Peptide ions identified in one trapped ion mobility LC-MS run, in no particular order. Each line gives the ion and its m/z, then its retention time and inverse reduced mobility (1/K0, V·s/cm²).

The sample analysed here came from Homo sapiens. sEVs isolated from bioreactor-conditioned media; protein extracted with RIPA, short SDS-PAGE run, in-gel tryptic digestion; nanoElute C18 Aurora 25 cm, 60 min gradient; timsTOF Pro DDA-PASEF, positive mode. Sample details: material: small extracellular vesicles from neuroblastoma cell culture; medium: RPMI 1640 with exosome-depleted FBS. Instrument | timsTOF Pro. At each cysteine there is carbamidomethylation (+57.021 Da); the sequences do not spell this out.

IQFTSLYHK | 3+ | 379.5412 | 24.3 min | 0.724
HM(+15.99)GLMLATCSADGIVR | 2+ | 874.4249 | 28.9 min | 1.096
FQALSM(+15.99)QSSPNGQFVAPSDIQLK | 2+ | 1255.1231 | 38.7 min | 1.301
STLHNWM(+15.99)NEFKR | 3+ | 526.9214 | 20.6 min | 0.797
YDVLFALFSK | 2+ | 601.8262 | 54.8 min | 0.917
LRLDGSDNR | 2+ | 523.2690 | 10.8 min | 0.855
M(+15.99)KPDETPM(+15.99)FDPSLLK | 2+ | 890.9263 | 31.0 min | 1.090
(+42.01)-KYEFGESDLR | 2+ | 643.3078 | 25.1 min | 0.954
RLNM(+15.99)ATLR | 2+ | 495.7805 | 9.9 min | 0.844
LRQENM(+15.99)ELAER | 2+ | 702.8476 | 10.3 min | 0.986
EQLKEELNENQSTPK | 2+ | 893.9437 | 14.7 min | 1.108
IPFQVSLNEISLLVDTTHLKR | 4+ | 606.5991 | 53.4 min | 0.864
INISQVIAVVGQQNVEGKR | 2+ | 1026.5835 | 42.7 min | 1.285
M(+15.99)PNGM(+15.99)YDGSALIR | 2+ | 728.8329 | 22.6 min | 1.000
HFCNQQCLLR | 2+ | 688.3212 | 15.8 min | 0.967
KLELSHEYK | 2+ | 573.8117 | 10.8 min | 0.913
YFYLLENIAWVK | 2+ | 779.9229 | 55.9 min | 1.062
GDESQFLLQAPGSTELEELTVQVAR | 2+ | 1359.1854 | 54.8 min | 1.342
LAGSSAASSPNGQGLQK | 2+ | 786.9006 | 12.8 min | 1.015
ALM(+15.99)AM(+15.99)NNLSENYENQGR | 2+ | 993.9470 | 19.5 min | 1.138